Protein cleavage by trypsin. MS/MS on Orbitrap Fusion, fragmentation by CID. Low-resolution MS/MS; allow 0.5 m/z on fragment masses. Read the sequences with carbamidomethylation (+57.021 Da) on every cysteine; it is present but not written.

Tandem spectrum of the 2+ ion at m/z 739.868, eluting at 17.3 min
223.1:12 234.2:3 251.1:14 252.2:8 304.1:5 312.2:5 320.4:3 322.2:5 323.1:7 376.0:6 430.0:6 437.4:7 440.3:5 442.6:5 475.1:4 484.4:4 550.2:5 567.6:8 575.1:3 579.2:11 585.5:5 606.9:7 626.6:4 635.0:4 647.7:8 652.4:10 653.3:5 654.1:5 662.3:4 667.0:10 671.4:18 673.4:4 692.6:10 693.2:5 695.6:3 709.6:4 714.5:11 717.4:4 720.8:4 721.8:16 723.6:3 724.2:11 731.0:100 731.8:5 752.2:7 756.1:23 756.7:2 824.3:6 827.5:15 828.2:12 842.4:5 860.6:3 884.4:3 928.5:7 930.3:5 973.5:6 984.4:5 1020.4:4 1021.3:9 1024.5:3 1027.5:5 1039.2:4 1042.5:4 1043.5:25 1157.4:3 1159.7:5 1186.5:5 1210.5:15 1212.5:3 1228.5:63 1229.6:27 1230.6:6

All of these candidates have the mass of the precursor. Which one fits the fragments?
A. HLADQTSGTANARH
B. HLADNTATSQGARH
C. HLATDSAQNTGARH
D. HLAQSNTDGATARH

Select B (HLADNTATSQGARH). Count of matched b and y ions: 10 for A, 18 for B, 11 for C and 11 for D.

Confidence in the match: high, 99%
Fragment assignments:
| m/z | ion |
|---|---|
| 223.1 | a2 |
| 251.1 | b2 |
| 304.1 | b3-H2O |
| 312.2 | y2 |
| 322.2 | b3 |
| 437.4 | b4 |
| 440.3 | y4 |
| 550.2 | y5-H2O |
| 579.2 | y11++ |
| 652.4 | b6 |
| 653.3 | b6 isotope |
| 671.4 | y13++ |
| 731.0 | precursor-H2O++ |
| 756.1 | y7 |
| 824.3 | b8 |
| 827.5 | y8 |
| 928.5 | y9 |
| 1021.3 | b10-H2O |
| 1024.5 | y10-H2O |
| 1042.5 | y10 |
| 1210.5 | y12-H2O |
| 1228.5 | y12 |
| 1229.6 | y12 isotope |